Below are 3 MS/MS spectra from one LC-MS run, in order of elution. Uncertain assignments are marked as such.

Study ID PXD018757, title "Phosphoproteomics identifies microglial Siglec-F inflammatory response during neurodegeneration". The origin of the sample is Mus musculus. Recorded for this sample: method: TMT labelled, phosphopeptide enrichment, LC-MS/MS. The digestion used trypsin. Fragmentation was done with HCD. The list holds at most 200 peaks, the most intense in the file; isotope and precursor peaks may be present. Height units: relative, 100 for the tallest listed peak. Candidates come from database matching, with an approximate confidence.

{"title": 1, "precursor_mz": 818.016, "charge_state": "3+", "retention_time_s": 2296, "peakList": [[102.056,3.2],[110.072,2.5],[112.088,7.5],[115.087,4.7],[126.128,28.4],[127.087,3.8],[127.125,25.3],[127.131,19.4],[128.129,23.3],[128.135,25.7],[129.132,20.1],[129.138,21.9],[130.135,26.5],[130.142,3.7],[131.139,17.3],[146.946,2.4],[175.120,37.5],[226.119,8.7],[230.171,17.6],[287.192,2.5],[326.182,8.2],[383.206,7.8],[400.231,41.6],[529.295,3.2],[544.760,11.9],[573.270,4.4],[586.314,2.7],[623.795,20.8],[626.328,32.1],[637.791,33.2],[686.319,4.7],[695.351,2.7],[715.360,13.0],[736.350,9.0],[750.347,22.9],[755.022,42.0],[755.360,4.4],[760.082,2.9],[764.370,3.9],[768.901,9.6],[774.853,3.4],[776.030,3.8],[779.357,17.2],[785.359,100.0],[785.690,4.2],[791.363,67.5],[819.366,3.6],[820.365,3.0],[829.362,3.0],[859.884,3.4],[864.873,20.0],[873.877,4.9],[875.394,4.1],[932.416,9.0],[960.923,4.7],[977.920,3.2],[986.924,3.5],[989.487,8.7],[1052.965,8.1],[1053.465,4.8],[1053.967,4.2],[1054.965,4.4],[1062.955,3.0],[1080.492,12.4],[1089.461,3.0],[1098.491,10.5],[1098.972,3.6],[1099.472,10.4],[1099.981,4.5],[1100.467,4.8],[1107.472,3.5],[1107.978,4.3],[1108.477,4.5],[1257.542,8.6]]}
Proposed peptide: (tmt)-GGANGEC(cam)GRGEPQC(cam)S(ph)PEGPAR [high]
Modified residues: a TMT 6/10/11-plex tag on the N-terminus, carbamidomethylation on C7, carbamidomethylation on C14 and phosphorylation on S15
Explained intensity: 68%
Source protein: Potassium/sodium hyperpolarization-activated cyclic nucleotide-gated channel 2 (Hcn2, O88703)
Interpreted peaks: 175.12 = y1, 400.23 = y4, 626.33 = y6, 287.19 = b1, 529.30 = b4, 586.31 = b5, 715.36 = b6, 875.39 = b7, 932.42 = b8, 544.76 = b9++, 573.27 = b10++, 637.79 = b11++, 686.32 = b12++, 750.35 = b13++, 326.18 = y3-NH3, 383.21 = y4-NH3, 695.35 = y7-H3PO4, 1080.49 = y10-H3PO4, 1257.54 = b11-NH3, 864.87 = b15-H3PO4++, 977.92 = b17-H3PO4++, 1054.97 = b19-H3PO4++, 785.36 = prec-H3PO4+++, 226.12 = internal-PQ, 102.06 = immonium E, 112.09 = immonium R-NH3, 230.17 = whole tag, 126.13 = reporter ion, 127.13 = reporter ion, 127.13 = reporter ion, 128.13 = reporter ion, 128.14 = reporter ion, 129.13 = reporter ion, 129.14 = reporter ion, 130.14 = reporter ion, 130.14 = reporter ion, 131.14 = reporter ion, 785.69 = prec-H3PO4+++ iso1

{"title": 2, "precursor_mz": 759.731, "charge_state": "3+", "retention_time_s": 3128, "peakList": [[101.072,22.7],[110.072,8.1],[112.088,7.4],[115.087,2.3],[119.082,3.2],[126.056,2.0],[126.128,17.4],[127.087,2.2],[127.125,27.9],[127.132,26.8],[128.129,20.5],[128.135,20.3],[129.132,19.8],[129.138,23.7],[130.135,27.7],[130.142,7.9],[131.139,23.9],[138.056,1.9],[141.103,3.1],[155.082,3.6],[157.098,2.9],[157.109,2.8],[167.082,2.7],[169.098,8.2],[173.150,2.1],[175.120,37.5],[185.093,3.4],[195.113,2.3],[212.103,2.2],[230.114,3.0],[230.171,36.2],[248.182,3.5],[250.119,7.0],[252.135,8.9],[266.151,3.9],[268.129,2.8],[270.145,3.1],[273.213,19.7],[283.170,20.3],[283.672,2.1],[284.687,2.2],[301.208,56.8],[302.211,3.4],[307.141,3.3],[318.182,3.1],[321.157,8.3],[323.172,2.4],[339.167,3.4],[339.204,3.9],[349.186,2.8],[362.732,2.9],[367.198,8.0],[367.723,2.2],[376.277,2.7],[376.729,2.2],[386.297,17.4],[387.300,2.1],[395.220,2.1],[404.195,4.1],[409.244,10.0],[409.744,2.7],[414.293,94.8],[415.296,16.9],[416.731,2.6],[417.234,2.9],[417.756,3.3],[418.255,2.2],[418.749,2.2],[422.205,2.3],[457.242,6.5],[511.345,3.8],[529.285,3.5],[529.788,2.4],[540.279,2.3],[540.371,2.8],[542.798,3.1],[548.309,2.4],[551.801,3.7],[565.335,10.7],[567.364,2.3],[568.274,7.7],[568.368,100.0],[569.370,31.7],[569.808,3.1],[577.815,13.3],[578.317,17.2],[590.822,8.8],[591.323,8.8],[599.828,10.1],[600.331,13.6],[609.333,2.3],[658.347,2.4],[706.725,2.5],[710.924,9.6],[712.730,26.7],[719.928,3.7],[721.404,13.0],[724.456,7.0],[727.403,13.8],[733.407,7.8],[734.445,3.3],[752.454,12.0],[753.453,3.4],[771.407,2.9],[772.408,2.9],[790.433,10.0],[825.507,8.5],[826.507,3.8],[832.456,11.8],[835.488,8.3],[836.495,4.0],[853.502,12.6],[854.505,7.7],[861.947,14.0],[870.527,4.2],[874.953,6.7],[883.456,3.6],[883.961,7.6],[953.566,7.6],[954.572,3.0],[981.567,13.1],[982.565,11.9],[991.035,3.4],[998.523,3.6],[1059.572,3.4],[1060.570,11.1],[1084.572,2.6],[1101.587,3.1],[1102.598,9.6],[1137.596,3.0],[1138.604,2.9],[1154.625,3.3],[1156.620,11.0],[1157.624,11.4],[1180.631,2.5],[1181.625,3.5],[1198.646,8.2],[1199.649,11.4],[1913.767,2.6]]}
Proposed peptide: (tmt)-ALPGPSTQPPATPTS(ph)PHRR [medium]; alternatively (tmt)-ALPGPSTQPPATPT(ph)SPHRR [very low]
The site of the modification is ambiguous.
Source protein: Striated muscle-specific serine/threonine-protein kinase (Speg, Q62407)
Interpreted peaks (best match): 175.12 = y1, 565.34 = y4, 283.17 = y4++, 301.21 = b1, 414.29 = b2, 511.35 = b3, 568.37 = b4, 752.45 = b6, 853.50 = b7, 981.57 = b8, 157.11 = y1-H2O, 548.31 = y4-NH3, 832.46 = y7-H3PO4, 416.73 = y7-H3PO4++, 1101.59 = y10-H3PO4, 1198.65 = y11-H3PO4, 599.83 = y11-H3PO4++, 883.46 = y17-H3PO4++, 734.45 = b6-H2O, 835.49 = b7-H2O, 273.21 = a1, 386.30 = a2, 540.37 = a4, 724.46 = a6, 825.51 = a7, 953.57 = a8, 127.09 = internal-PG-CO, 141.10 = internal-PA-CO, 155.08 = internal-PG, 157.10 = internal-PS-CO, 167.08 = internal-PS-H2O, 169.10 = internal-PA, 185.09 = internal-PS, 195.11 = internal-PP, 212.10 = internal-TQ-H2O, 230.11 = internal-TQ, 252.14 = internal-PGP, 266.15 = internal-PPA, 270.15 = internal-PAT, 323.17 = internal-QPP, 339.17 = internal-PGPS, 367.20 = internal-PPAT, 568.27 = internal-PGPSTQ, 101.07 = immonium Q, 110.07 = immonium H, 112.09 = immonium R-NH3, 230.17 = whole tag, 126.13 = reporter ion, 127.13 = reporter ion, 127.13 = reporter ion, 128.13 = reporter ion, 128.14 = reporter ion, 129.13 = reporter ion, 129.14 = reporter ion, 130.14 = reporter ion, 130.14 = reporter ion, 131.14 = reporter ion, 283.67 = y4++ iso1, 302.21 = b1 iso1, 387.30 = a2 iso1, 415.30 = b2 iso1, 569.37 = b4 iso1, 600.33 = y11-H3PO4++ iso1, 753.45 = b6 iso1, 826.51 = a7 iso1, 836.50 = b7-H2O iso1, 854.51 = b7 iso1, 954.57 = a8 iso1, 982.57 = b8 iso1, 1199.65 = y11-H3PO4 iso1

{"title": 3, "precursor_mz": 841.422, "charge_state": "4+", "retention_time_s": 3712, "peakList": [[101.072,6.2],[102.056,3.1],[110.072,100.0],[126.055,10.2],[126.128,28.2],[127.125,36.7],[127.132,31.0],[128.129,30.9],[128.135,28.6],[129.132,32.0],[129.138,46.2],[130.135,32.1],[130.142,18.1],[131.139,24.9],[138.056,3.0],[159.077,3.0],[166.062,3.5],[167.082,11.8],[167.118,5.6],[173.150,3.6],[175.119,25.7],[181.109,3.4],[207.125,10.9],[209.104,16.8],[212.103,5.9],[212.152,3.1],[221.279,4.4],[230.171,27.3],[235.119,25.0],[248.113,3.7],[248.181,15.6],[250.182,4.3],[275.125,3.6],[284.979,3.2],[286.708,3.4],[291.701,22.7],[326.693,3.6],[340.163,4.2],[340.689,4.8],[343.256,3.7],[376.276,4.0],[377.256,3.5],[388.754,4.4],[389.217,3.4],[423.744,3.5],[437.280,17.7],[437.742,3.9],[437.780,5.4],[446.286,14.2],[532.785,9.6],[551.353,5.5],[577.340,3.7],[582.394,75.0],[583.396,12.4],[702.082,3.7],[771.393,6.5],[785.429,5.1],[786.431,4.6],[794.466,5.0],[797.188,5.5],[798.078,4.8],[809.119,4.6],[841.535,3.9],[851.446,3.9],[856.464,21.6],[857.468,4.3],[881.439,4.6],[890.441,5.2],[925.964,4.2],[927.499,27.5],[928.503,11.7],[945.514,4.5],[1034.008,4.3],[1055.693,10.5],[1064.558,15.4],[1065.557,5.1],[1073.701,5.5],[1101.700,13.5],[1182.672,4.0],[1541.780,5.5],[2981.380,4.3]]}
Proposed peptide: (tmt)-LRT(ph)PPPPLPHAHTPNQHHAASINS(ph)LNR [low]; alternatively (tmt)-LRT(ph)PPPPLPHAHTPNQHHAAS(ph)INSLNR [low]
The site of the modification is ambiguous.
Source protein: Teneurin-4 (Tenm4, Q3UHK6)
Interpreted peaks (best match): 175.12 = y1, 343.26 = b1, 250.18 = b2++, 340.69 = b3++, 389.22 = b4++, 437.74 = b5++, 785.43 = y7-H3PO4, 927.50 = y9-H3PO4, 1064.56 = y10-H3PO4, 532.79 = y10-H3PO4++, 582.39 = b3-H3PO4, 291.70 = b3-H3PO4++, 856.46 = b5-H2O, 388.75 = b5-H3PO4++, 437.28 = b6-H3PO4++, 159.08 = internal-AS, 181.11 = internal-HA-CO, 207.13 = internal-PH-CO, 209.10 = internal-HA, 212.10 = internal-PN, 235.12 = internal-PH, 275.13 = internal-HH, 340.16 = internal-PNQ, 101.07 = immonium Q, 110.07 = immonium H, 230.17 = whole tag, 126.13 = reporter ion, 127.13 = reporter ion, 127.13 = reporter ion, 128.13 = reporter ion, 128.14 = reporter ion, 129.13 = reporter ion, 129.14 = reporter ion, 130.14 = reporter ion, 130.14 = reporter ion, 131.14 = reporter ion, 437.78 = b6-H3PO4++ iso1, 583.40 = b3-H3PO4 iso1, 786.43 = y7-H3PO4 iso1, 857.47 = b5-H2O iso1, 928.50 = y9-H3PO4 iso1, 1065.56 = y10-H3PO4 iso1